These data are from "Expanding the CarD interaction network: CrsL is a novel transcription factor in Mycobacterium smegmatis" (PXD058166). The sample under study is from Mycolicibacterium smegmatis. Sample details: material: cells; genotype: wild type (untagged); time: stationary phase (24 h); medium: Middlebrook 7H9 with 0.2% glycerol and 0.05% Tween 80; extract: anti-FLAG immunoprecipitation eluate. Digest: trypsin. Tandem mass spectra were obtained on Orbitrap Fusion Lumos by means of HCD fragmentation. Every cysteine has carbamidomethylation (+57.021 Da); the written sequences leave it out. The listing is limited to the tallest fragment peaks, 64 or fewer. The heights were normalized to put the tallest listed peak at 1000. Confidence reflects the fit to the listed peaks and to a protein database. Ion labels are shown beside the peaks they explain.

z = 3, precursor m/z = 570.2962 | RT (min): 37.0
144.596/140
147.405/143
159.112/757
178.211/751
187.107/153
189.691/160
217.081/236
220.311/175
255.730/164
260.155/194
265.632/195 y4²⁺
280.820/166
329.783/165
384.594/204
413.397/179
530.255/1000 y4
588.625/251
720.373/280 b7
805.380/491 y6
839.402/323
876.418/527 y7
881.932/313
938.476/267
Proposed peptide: GQHVANLLAFQPEER
Est. probability: 90%
Other possibilities: none
Precursor error: -1.5 ppm
Intensity explained: 34%
Protein match: DNA gyrase subunit A (gyrA, P48354)
Residues: 594-608
Species: Mycolicibacterium smegmatis
Observed mass: 1707.867 Da
Order not shown by the fragments: G1-L7, F10-Q11, P12-R15